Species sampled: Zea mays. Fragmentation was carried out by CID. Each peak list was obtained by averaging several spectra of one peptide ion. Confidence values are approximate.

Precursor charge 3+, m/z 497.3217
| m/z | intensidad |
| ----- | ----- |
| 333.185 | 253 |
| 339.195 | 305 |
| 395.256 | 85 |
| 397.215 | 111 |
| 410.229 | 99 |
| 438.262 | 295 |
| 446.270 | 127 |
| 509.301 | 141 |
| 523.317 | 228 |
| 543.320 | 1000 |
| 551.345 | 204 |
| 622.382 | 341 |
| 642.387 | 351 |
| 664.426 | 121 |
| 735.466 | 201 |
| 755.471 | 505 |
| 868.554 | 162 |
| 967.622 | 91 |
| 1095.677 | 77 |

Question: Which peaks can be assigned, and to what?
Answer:
333.19  y(2)
446.27  y(3)
543.32  y(4)
642.39  y(5)
755.47  y(6)
868.55  y(7)
967.62  y(8)
1095.68  y(9)
395.26  b(4)
523.32  b(5)
622.38  b(6)
735.47  b(7)
339.20  PIQ internal
397.22  PIW internal
410.23  APIQ internal
438.26  PIQV internal
551.35  PIQVI internal
664.43  PIQVII internal

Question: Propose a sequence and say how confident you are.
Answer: IAPIQVIIVPIWK
Reliability: very high
Close rivals: none found

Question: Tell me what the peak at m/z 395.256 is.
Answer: The peak at m/z 395.256 is the ion b(4), which here means the first 4 residues (IAPI), charge 1+.

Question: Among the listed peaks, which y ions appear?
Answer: y2, y3, y4, y5, y6, y7, y8 and y9.